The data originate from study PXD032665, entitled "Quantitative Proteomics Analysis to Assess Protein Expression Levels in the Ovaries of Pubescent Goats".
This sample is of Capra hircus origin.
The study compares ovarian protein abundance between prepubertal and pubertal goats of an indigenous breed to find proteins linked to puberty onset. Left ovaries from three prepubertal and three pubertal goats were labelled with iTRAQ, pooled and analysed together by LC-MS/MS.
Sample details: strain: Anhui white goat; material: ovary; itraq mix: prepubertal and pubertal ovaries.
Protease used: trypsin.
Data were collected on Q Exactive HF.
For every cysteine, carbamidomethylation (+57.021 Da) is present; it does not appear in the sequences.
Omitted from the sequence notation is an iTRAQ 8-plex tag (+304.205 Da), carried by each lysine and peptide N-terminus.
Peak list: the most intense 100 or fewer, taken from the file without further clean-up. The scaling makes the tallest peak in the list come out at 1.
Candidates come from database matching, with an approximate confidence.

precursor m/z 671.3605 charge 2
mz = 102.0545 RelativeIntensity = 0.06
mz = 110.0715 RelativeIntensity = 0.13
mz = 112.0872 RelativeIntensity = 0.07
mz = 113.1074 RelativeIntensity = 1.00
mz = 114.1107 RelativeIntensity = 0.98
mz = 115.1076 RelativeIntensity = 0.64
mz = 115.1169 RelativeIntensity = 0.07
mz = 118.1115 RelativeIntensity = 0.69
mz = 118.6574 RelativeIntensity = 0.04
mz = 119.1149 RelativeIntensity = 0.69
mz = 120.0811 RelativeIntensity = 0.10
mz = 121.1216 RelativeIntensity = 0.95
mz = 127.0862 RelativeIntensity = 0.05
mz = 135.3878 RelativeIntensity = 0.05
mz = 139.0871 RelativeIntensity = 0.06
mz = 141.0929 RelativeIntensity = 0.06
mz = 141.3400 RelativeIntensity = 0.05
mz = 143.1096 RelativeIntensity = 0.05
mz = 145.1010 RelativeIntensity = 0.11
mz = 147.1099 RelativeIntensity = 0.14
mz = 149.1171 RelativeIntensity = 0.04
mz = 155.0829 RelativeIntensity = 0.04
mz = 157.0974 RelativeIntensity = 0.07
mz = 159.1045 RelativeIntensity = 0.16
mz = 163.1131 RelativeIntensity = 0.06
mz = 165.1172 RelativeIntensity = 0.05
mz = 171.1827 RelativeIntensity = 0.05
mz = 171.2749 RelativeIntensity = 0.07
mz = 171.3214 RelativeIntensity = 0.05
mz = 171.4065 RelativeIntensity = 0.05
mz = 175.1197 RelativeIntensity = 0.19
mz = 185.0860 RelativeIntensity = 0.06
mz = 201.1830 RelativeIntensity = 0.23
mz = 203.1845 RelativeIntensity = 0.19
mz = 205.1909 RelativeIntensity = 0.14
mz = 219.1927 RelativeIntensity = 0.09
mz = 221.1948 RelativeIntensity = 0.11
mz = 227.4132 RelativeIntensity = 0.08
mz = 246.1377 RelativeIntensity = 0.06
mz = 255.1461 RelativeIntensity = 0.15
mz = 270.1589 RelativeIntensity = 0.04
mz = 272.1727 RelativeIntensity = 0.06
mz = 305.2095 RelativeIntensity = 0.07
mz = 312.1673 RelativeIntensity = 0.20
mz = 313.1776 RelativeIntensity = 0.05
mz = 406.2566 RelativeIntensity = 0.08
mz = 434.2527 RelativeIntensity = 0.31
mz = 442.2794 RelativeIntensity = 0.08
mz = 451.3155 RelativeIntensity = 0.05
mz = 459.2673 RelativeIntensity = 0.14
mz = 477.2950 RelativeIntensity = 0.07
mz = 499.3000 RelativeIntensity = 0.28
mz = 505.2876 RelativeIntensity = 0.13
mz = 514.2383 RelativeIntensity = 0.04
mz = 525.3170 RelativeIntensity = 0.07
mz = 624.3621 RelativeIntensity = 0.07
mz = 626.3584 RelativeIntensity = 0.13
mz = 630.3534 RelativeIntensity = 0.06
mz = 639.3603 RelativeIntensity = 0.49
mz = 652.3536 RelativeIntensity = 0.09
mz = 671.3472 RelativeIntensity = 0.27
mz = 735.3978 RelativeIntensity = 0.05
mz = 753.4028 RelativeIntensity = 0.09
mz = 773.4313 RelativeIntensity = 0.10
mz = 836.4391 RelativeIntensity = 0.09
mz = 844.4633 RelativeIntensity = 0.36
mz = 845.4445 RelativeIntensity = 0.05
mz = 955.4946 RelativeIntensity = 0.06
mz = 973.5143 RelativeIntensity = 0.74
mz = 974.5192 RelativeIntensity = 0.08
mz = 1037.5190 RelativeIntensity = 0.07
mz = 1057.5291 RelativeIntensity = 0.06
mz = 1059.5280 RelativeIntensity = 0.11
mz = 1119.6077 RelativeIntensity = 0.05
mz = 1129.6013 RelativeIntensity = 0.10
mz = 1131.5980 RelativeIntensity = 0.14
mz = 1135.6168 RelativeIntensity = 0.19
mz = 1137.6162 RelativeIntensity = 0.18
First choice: EAFTM(ox)IGPR (prob. 0.99)
Elemental formula: C52[13C]7H96N15[15N]O17S
Calculated mass: 1340.7065 Da
Share of listed intensity explained: 60%
Bonds covered: 7 of 8
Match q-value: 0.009
Protein match: Complement factor H (CFH, A0A452FF76)
Stretches of unproven order: I6-G7
Marked peaks: immonium E (102.0545); immonium R-NH3 (112.0872); reporter ion (113.1074); reporter ion (114.1107); reporter ion (115.1076); reporter ion (115.1169); reporter ion (118.1115); reporter ion (119.1149); reporter ion (121.1216); y1+ (175.1197); y2-NH3+ (255.1461); y2+ (272.1727); tag ion (305.2095); y3-NH3+ (312.1673); a1+ (406.2566); b1+ (434.2527); y4+ (442.2794); a2+ (477.2950); b2+ (505.2876); a3+ (624.3621); y6-CH4SO+ (626.3584); p-CH4SO++ (639.3603); b3+ (652.3536); b4-H2O+ (735.3978); b4+ (753.4028); y7-CH4SO+ (773.4313); b5-CH4SO+ (836.4391); y8-CH4SO+ (844.4633)